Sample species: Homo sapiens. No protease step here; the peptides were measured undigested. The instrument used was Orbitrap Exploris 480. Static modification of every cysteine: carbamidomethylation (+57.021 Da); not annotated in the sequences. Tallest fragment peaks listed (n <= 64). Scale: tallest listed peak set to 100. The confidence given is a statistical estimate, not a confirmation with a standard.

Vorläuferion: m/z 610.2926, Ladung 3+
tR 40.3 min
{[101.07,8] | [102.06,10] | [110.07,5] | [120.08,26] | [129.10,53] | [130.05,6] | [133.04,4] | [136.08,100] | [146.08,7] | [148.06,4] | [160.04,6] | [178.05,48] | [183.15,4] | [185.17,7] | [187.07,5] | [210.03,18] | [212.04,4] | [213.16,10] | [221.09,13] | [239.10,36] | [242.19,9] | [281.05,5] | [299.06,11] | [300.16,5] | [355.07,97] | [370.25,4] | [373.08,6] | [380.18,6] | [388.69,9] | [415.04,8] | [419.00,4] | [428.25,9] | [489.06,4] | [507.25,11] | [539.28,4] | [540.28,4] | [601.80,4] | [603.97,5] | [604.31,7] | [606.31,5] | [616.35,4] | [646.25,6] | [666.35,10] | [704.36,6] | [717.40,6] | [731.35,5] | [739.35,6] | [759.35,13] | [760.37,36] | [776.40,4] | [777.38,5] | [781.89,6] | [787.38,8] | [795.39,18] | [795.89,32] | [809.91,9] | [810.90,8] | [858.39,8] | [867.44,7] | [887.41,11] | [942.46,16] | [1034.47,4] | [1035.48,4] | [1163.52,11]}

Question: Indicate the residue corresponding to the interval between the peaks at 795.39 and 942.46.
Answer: Measured gap 147.07 versus residue mass 147.07: a match to phenylalanine (F).

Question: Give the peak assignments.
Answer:
y2 +YG 239.10
y6 666.35
y7 +E 795.39
y8 +F 942.46
y14(2+) 858.39
b2 +IK 242.19
b3 +Q 370.25
b6 +NCD 759.35
b6(2+) 380.18
b7 +Q 887.41
b8 +F 1034.47
b9 +E 1163.52
b12(2+) +KLG 731.35
b13(2+) +E 795.89
y7-H2O 777.38
b13-NH3(2+) 787.38
internal-LGE 300.16
internal-EKLG 428.25
immonium Q 101.07
immonium E 102.06
immonium F 120.08
immonium C(cam) 133.04
immonium Y 136.08
b8 iso1 1035.48

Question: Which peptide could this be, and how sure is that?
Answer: IKQNCDQFEKLGEYG, high, 99%

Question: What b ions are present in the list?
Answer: b2, b3, b6, b7, b8, b9, b12 and b13.